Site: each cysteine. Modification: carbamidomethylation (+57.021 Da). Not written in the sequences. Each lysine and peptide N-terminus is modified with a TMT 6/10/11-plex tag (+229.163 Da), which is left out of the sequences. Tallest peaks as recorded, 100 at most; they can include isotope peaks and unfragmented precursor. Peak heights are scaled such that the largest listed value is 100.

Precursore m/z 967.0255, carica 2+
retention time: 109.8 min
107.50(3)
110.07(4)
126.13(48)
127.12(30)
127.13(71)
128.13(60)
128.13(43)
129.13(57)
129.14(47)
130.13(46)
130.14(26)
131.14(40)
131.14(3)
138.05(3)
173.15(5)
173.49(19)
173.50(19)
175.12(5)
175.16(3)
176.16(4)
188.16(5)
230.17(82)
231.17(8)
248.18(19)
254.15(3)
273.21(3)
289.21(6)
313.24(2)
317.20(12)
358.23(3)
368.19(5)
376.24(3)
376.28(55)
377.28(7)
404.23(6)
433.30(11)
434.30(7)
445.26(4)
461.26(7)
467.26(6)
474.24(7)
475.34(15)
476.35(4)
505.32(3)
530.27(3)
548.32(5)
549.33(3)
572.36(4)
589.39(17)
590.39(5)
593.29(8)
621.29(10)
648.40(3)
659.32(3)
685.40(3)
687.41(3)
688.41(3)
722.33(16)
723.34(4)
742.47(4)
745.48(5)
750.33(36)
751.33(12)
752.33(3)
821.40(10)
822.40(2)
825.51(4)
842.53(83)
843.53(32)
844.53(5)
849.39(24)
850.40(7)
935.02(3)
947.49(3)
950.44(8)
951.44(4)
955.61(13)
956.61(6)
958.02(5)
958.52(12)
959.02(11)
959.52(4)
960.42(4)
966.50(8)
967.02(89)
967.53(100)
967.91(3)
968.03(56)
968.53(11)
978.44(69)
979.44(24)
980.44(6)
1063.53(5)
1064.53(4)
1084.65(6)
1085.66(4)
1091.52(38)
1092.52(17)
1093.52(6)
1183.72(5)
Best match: SSGCEVELPGVNVK [0.99]
Modifications: only the fixed ones; Formula: C77[13C]8H143N19[15N]2O27S; Precursor error: -1.4 ppm; Explained intensity: 89%; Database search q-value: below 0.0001; Precursor neutral mass: 1932.036 Da; Residues whose order the peaks leave open: G10-V11
Ion assignments:
m/z 126.13: reporter ion
m/z 127.12: reporter ion
m/z 127.13: reporter ion
m/z 128.13: reporter ion
m/z 128.13: reporter ion
m/z 129.13: reporter ion
m/z 129.14: reporter ion
m/z 130.13: reporter ion
m/z 130.14: reporter ion
m/z 131.14: reporter ion
m/z 131.14: reporter ion
m/z 230.17: whole tag
m/z 231.17: whole tag isotope
m/z 254.15: internal-PGV
m/z 289.21: a1
m/z 317.20: b1
m/z 368.19: internal-PGVN
m/z 376.24: a2
m/z 376.28: y1
m/z 377.28: y1 isotope
m/z 404.23: b2
m/z 461.26: b3
m/z 467.26: internal-PGVNV
m/z 475.34: y2
m/z 476.35: y2 isotope
m/z 572.36: y3-NH3
m/z 589.39: y3
m/z 590.39: y3 isotope
m/z 593.29: a4
m/z 621.29: b4
m/z 722.33: a5
m/z 723.34: a5 isotope
m/z 745.48: y5
m/z 750.33: b5
m/z 751.33: b5 isotope
m/z 821.40: a6
m/z 822.40: a6 isotope
m/z 825.51: y6-NH3
m/z 842.53: y6
m/z 843.53: y6 isotope
m/z 844.53: y6 2nd isotope
m/z 849.39: b6
m/z 850.40: b6 isotope
m/z 950.44: a7
m/z 951.44: a7 isotope
m/z 955.61: y7
m/z 956.61: y7 isotope
m/z 958.02: p-H2O++
m/z 958.52: p-NH3++
m/z 959.02: p-NH3++ isotope
m/z 959.52: p-NH3++ 2nd isotope
m/z 960.42: b7-H2O
m/z 967.02: p++
m/z 967.53: p++ isotope
m/z 968.03: p++ 2nd isotope
m/z 968.53: p++ 3rd isotope
m/z 978.44: b7
m/z 979.44: b7 isotope
m/z 980.44: b7 2nd isotope
m/z 1063.53: a8
m/z 1064.53: a8 isotope
m/z 1084.65: y8
m/z 1085.66: y8 isotope
m/z 1091.52: b8
m/z 1092.52: b8 isotope
m/z 1093.52: b8 2nd isotope
m/z 1183.72: y9

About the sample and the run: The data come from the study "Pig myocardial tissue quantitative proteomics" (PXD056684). The sample analysed here came from Sus scrofa domesticus. Experimental condition: strain: Large White; material: myocardial tissue. Cleavage enzyme: trypsin. Peptides were fragmented with HCD and the spectra were recorded on Orbitrap Fusion.